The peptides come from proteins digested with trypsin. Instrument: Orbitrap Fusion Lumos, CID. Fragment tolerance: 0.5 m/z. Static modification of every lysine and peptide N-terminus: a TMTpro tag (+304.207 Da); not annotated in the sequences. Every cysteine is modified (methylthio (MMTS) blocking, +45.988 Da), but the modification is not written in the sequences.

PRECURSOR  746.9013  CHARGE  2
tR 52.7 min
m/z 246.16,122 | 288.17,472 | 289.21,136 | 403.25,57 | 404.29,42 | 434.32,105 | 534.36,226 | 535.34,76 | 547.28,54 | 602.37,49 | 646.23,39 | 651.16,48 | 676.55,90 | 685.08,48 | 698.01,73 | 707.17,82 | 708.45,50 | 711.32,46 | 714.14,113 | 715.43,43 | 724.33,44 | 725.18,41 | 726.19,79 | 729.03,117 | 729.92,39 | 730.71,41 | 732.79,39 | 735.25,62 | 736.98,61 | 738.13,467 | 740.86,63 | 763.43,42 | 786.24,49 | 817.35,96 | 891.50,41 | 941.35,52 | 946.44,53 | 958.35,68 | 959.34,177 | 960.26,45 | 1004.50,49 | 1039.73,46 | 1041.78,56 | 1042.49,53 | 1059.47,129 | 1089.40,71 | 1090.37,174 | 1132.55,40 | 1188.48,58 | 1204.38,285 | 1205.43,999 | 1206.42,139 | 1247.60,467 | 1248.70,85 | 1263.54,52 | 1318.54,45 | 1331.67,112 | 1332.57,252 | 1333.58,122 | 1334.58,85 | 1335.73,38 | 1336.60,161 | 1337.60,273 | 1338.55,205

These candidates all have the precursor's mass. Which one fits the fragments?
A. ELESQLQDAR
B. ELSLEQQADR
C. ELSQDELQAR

A
The b and y ions that match come to 15 for A, 7 for B and 7 for C.

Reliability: very strong
Identified fragments: y2 246.16; y5 602.37; y7 817.35; y8 946.44; y9 1059.47; b1 434.32; b2 547.28; b3 676.55; b4 763.43; b5 891.50; b6 1004.50; b7 1132.55; b8 1247.60; b9 1318.54; y9-17 1042.49; a4 735.25; p-18^2 738.13; b8 iso1 1248.70